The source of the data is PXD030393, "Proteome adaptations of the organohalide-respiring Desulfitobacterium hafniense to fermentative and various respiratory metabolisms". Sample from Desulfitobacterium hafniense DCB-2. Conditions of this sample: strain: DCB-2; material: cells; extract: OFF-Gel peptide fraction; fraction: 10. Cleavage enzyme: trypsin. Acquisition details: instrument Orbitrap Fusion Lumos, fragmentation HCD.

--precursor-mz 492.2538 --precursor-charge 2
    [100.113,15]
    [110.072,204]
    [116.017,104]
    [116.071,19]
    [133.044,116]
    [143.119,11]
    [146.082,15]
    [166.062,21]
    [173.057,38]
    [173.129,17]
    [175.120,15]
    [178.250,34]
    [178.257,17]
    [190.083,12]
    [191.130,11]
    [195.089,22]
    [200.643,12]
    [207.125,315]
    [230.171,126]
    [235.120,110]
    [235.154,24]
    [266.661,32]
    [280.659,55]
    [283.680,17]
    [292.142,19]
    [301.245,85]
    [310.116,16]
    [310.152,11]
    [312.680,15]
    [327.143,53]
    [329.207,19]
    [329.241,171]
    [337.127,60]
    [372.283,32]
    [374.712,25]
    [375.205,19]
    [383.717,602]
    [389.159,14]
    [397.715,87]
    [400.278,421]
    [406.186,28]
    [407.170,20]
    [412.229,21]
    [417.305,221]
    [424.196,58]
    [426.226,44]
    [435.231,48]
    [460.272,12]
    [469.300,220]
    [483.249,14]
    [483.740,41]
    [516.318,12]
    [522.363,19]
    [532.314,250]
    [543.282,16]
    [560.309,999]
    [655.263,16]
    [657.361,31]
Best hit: [+229.1629]-VAC[+57.0215]PHGN
Match confidence: very strong, 99%
Precursor error: +7.4 ppm
Backbone bonds with an ion: 6 of 6
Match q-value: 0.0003
Source protein: Ferredoxin-like protein (Dhaf_2773, B8FX78)
Neutral mass: 982.493 Da
Stretches of unproven order: none
Assigned peaks: 190.083 is y2; 327.143 is y3; 424.196 is y4; 655.263 is y6; 329.241 is b1; 400.278 is b2; 560.309 is b3; 657.361 is b4; 397.715 is b5++; 426.226 is b6++; 173.057 is y2-NH3; 310.116 is y3-NH3; 406.186 is y4-H2O; 407.170 is y4-NH3; 301.245 is a1; 372.283 is a2; 532.314 is a3; 483.249 is p-H2O++; 483.740 is p-NH3++; 195.089 is int HG; 207.125 is int PH-CO; 235.120 is int PH; 292.142 is int PHG; 110.072 is immonium H; 133.044 is immonium C(cam); 230.171 is intact tag